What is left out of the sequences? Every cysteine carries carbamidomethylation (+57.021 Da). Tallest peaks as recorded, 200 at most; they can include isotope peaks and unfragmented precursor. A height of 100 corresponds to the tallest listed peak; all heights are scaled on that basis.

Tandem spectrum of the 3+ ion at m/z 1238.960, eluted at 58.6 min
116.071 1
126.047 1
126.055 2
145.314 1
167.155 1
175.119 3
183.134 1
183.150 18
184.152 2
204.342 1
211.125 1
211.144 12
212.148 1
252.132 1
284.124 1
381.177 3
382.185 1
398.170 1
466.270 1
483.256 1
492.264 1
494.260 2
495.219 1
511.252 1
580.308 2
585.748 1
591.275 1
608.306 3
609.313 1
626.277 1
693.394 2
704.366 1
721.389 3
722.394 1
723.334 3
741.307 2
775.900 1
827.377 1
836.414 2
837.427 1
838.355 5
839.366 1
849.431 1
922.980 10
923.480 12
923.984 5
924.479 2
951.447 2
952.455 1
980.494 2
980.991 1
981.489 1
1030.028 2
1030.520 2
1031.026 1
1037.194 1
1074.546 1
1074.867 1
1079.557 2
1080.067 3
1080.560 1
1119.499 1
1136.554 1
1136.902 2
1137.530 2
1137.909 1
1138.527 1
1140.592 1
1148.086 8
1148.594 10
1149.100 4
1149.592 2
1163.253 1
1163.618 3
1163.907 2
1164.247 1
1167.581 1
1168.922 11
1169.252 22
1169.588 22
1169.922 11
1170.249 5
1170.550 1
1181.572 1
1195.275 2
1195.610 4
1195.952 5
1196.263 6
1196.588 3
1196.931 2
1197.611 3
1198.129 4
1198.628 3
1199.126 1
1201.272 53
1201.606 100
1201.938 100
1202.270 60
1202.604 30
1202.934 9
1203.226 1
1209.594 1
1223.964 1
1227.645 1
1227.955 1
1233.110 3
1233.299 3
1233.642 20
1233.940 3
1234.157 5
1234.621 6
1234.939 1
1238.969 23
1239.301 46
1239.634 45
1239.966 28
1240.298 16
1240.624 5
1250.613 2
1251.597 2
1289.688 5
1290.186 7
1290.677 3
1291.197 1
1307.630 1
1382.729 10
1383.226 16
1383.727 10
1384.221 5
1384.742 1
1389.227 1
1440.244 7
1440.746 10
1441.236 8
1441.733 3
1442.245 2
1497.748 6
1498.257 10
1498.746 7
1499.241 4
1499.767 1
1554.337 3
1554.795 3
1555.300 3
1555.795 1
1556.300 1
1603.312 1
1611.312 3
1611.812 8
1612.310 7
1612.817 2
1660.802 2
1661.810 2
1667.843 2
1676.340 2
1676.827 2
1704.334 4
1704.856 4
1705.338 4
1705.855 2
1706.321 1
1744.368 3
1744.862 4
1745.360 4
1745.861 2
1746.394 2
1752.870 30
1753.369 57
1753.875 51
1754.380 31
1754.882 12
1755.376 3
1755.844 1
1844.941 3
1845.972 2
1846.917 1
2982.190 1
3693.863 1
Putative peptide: LPPGENIDDWIAVHVVDFFNRINLIYGTMAER
Confidence in the match: 0.99
Mods: none | Calculated monoisotopic mass: 3713.8664 Da | Organism: Homo sapiens | Residues whose order the peaks leave open: G4-E5, N20-I22, N23-I25, Y26-G27, T28-E31
Fragment ions:
1201.606,y31+++ iso1
1201.938,y31+++ iso2
1202.270,y31+++ iso3
1753.369,y30++ iso1
1201.272,y31+++
1753.875,y30++ iso2
1239.301,precursor+++ iso1
1239.634,precursor+++ iso2
1754.380,y30++ iso3
1752.870,y30++
1239.966,precursor+++ iso3
1238.969,precursor+++
1169.588,y30+++ iso2
1169.252,y30+++ iso1
183.150,a2
1383.226,y23++ iso1
923.480,y15++ iso1
211.144,b2
1169.922,y30+++ iso3
1168.922,y30+++
1498.257,y25++ iso1
1440.746,y24++ iso1
1383.727,y23++ iso2
1148.594,y19++ iso1
922.980,y15++
1382.729,y23++
1441.236,y24++ iso2
1611.812,y27++ iso1
1148.086,y19++
1440.244,y24++
1612.310,y27++ iso2
1290.186,y22++ iso1
1497.748,y25++
923.984,y15++ iso2
1384.221,y23++ iso3
1289.688,y22++
1745.360,y30-NH3++ iso2
1149.100,y19++ iso2
1744.862,y30-NH3++ iso1
1704.334,y29++
1744.368,y30-NH3++
1611.312,y27++
608.306,b6
1197.611,y20++
1080.067,y18++ iso1
1555.300,b27++ iso1
721.389,b7
1441.733,y24++ iso3
1290.677,y22++ iso2
1233.299,precursor-NH3+++
175.119,y1
1554.795,b27++
381.177,int(PPGE)
1844.941,y15
951.447,b9
1745.861,y30-NH3++ iso3
1030.028,y17++
1250.613,b11
494.260,b5
836.414,b8
980.494,y16++
1137.530,b10
1612.817,y27++ iso3
924.479,y15++ iso3
1079.557,y18++
580.308,a6
184.152,a2 iso1
693.394,a7
722.394,b7 iso1
1555.795,b27++ iso2
495.219,int(PPGEN)
626.277,int(PGENID)
980.991,y16++ iso1
398.170,int(PGEN)
1074.546,b19-NH3++
827.377,y7
1556.300,b27++ iso3
511.252,int(PGENI)
1167.581,y10
1138.527,b10 iso1
1080.560,y18++ iso2
1209.594,b21-NH3++
952.455,b9 iso1
591.275,b6-NH3
212.148,b2 iso1
284.124,int(PGE)
704.366,b7-NH3
775.900,y13++
849.431,y14++
609.313,b6 iso1
981.489,y16++ iso2
1119.499,b10-H2O
252.132,int(PPG)

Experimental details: Origin (species): Homo sapiens. Digestion of the proteins employed trypsin. Note that fragmentation was by HCD.